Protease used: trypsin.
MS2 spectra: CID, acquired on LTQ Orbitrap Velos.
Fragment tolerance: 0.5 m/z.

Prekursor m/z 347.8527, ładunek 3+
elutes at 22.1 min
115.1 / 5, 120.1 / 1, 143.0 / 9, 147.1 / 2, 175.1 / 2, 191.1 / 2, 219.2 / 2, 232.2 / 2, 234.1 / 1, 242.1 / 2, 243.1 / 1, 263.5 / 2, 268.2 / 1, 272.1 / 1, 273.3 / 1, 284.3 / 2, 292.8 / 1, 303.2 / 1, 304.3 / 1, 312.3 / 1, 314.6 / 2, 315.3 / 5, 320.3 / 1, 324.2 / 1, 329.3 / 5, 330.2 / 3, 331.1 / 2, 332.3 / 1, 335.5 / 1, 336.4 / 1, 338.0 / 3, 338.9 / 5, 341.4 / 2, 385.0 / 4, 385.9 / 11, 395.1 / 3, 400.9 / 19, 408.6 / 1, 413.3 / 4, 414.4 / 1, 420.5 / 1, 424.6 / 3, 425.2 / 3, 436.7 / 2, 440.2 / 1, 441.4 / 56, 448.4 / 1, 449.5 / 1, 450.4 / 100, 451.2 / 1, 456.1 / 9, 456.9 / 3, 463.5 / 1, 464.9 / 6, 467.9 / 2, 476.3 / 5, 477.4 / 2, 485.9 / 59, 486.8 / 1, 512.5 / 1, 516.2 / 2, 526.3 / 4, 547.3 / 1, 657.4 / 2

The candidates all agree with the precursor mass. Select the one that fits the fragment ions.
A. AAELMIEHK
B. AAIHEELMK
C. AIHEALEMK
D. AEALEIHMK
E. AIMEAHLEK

AAELMIEHK, choice A.

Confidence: 0.99
Annotated peaks: 115.1 (a(2)) | 143.0 (b(2)) | 315.3 (b(6)++) | 329.3 (y(5)++) | 385.9 (y(6)++) | 395.1 (y(3)-H2O) | 413.3 (y(3)) | 414.4 (y(3) isotope) | 441.4 (y(7)-H2O++) | 450.4 (y(7)++) | 485.9 (y(8)++) | 526.3 (y(4)) | 657.4 (y(5))